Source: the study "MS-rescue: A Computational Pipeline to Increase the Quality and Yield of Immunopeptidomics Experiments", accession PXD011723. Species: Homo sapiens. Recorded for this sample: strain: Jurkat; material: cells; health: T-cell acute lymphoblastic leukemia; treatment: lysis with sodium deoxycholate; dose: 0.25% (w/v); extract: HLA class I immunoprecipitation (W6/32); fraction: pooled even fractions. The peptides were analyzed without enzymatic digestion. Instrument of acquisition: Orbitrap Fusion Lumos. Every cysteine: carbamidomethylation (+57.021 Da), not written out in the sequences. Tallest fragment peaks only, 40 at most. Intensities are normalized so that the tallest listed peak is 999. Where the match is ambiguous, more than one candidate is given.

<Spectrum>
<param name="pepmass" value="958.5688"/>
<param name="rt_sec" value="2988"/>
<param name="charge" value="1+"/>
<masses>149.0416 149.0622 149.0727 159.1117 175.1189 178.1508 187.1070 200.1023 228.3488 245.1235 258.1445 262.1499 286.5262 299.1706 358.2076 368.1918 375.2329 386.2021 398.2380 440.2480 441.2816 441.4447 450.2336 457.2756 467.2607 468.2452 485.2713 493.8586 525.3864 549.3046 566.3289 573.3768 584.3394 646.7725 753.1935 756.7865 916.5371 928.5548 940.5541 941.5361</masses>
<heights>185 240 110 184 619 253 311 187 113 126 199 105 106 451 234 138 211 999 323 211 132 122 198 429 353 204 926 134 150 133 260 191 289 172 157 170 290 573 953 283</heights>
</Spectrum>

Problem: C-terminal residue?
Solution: The residue is arginine (R).

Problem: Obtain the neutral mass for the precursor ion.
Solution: 957.562 Da = 1 × (m/z − 1.00728).

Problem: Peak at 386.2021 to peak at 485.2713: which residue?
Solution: It works out to 99.0692, which fits valine (V) (residue mass 99.0684).

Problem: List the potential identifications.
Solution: SVAQVVLSR
How sure: confident, 99%
Could also be: nothing close

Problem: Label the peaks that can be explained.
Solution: b4 at 386.2021 | precursor-H2O at 940.5541 | b5 at 485.2713 | y1 at 175.1189 | int(VAQ) at 299.1706 | y4-NH3 at 457.2756 | b5-H2O at 467.2607 | int(VAQV) at 398.2380 | b2 at 187.1070 | b6 at 584.3394 | precursor-NH3 at 941.5361 | b6-H2O at 566.3289 | a4 at 358.2076 | y3 at 375.2329 | b5-NH3 at 468.2452 | b3 at 258.1445 | y5 at 573.3768 | int(AQ) at 200.1023 | a2 at 159.1117 | b4-H2O at 368.1918 | y2 at 262.1499